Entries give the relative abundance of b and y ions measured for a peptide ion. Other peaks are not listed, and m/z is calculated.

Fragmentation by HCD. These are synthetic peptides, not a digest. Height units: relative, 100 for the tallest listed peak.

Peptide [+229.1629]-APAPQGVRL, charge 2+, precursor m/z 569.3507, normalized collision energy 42
301.207 (100%) "b1"
469.297 (65%) "b3"
837.494 (37%) "y8"
751.430 (14%) "b6"
669.404 (12%) "y6"
288.203 (8%) "y2"
335.206 (8%) "y6²⁺"
398.260 (8%) "b2"
694.409 (7%) "b5"
444.293 (6%) "y4"
503.803 (5%) "b8²⁺"
740.441 (4%) "y7"
850.498 (4%) "b7"
572.352 (3%) "y5"
132.102 (2%) "y1"
387.271 (2%) "y3"
566.350 (1%) "b4"

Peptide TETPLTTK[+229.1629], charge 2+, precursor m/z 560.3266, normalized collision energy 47
578.371 (100%) "y3"
231.098 (62%) "b2"
477.323 (60%) "y2"
376.276 (57%) "y1"
691.455 (32%) "y4"
788.508 (15%) "y5"
332.145 (4%) "b3"
394.758 (1%) "y5²⁺"

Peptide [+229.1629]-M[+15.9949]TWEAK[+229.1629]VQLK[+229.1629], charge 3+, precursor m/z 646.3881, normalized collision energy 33
730.456 (100%) "y8²⁺"
572.895 (81%) "y6²⁺"
617.418 (48%) "y3"
376.276 (44%) "y1"
780.979 (44%) "y9²⁺"
611.339 (35%) "b6²⁺"
716.487 (29%) "y4"
637.416 (27%) "y7²⁺"
489.360 (23%) "y2"
537.376 (19%) "y5²⁺"
660.873 (19%) "b7²⁺"
377.206 (16%) "b1"
724.902 (13%) "b8²⁺"
793.375 (12%) "b4"
478.253 (7%) "b2"
664.333 (4%) "b3"

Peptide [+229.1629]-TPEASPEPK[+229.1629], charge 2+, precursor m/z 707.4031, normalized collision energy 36
473.328 (100%) "y2"
1083.588 (84%) "y8"
331.218 (81%) "b1"
699.424 (52%) "y4"
941.478 (32%) "b7"
715.382 (23%) "b5"
786.456 (21%) "y5"
557.313 (15%) "b3"
628.350 (15%) "b4"
857.493 (15%) "y6"
542.298 (13%) "y8²⁺"
376.276 (4%) "y1"
602.371 (3%) "y3"

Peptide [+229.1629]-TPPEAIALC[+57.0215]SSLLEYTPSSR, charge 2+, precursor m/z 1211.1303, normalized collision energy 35
331.218 (100%) "b1"
1046.025 (48%) "y19²⁺"
1583.773 (29%) "y14"
446.236 (26%) "y4"
710.347 (26%) "y6"
1399.652 (25%) "y12"
175.119 (21%) "y1"
1512.736 (20%) "y13"
1239.622 (18%) "y11"
654.366 (16%) "b4"
838.487 (16%) "b6"
725.403 (14%) "b5"
547.283 (13%) "y5"
909.524 (12%) "b7"
1767.895 (12%) "y16"
952.473 (11%) "y8"
839.389 (9%) "y7"
1993.990 (9%) "y18"
1022.608 (8%) "b8"
1152.589 (8%) "y10"
1696.857 (8%) "y15"
792.390 (5%) "y14²⁺"
1469.787 (4%) "b12"

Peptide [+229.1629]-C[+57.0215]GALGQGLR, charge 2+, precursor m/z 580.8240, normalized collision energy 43
175.119 (100%) "y1"
518.259 (67%) "b3"
631.344 (31%) "b4"
447.222 (25%) "b2"
390.201 (22%) "b1"
688.365 (21%) "b5"
771.447 (16%) "y8"
816.424 (16%) "b6"
873.445 (14%) "b7"
530.305 (11%) "y5"
345.224 (6%) "y3"
288.203 (5%) "y2"
643.389 (5%) "y6"
473.283 (4%) "y4"
714.426 (4%) "y7"

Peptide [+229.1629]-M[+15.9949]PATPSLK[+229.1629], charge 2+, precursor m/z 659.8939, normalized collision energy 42
673.445 (100%) "y4"
376.276 (56%) "y1"
377.206 (33%) "b1"
942.582 (33%) "y7"
489.360 (20%) "y2"
774.492 (15%) "y5"
576.392 (11%) "y3"
845.529 (5%) "y6"
337.226 (4%) "y4²⁺"
646.343 (4%) "b4"
545.295 (3%) "b3"
387.750 (1%) "y5²⁺"
471.795 (1%) "y7²⁺"
474.258 (1%) "b2"

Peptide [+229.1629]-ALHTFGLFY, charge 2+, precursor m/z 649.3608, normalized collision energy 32
428.748 (100%) "b6²⁺"
485.290 (23%) "b7²⁺"
326.703 (13%) "b4²⁺"
551.350 (11%) "b3"
856.488 (11%) "b6"
329.150 (10%) "y2"
414.291 (7%) "b2"
652.398 (7%) "b4"
400.237 (6%) "b5²⁺"
969.572 (6%) "b7"
558.824 (5%) "b8²⁺"
182.081 (3%) "y1"
799.466 (3%) "b5"
301.207 (2%) "b1"

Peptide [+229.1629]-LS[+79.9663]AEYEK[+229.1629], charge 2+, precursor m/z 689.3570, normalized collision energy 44
376.276 (100%) "y1"
343.254 (75%) "b1"
668.382 (37%) "y3"
505.318 (36%) "y2"
868.461 (13%) "y5"
797.424 (12%) "y4"
510.253 (3%) "b2"

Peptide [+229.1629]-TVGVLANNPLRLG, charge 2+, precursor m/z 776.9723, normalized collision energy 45
586.376 (100%) "b4"
331.218 (97%) "b1"
487.308 (85%) "b3"
699.460 (57%) "b5"
555.361 (42%) "y5"
770.497 (32%) "b6"
430.286 (31%) "b2"
884.540 (25%) "b7"
1123.658 (18%) "y11"
345.224 (16%) "y3"
998.583 (15%) "b8"
967.568 (13%) "y9"
669.404 (12%) "y6"
854.484 (11%) "y8"
1222.727 (11%) "y12"
783.447 (8%) "y7"
189.123 (7%) "y2"
458.309 (4%) "y4"
1066.637 (3%) "y10"

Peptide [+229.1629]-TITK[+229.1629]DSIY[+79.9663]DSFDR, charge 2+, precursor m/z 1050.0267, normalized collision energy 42
524.246 (100%) "y4"
175.119 (95%) "y1"
331.218 (54%) "b1"
1017.634 (27%) "b5"
1082.419 (25%) "y8"
444.302 (21%) "b2"
545.350 (13%) "b3"
290.146 (10%) "y2"
437.214 (9%) "y3"
552.837 (6%) "b6²⁺"
639.273 (6%) "y5"
902.608 (6%) "b4"
1104.667 (5%) "b6"
1197.446 (4%) "y9"

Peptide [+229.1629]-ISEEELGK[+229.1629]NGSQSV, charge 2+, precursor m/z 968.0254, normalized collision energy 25
865.970 (100%) "b12²⁺"
909.486 (86%) "b13²⁺"
343.254 (54%) "b1"
1005.553 (46%) "y8"
817.414 (45%) "b5"
729.914 (42%) "b9²⁺"
1592.797 (36%) "y13"
559.329 (31%) "b3"
930.498 (28%) "b6"
1118.637 (28%) "y9"
688.371 (23%) "b4"
1247.679 (22%) "y10"
1376.722 (20%) "y11"
758.425 (18%) "b10²⁺"
430.286 (12%) "b2"
948.531 (12%) "y7"
1344.777 (11%) "b8"
987.520 (9%) "b7"
1505.765 (9%) "y12"
591.273 (7%) "y6"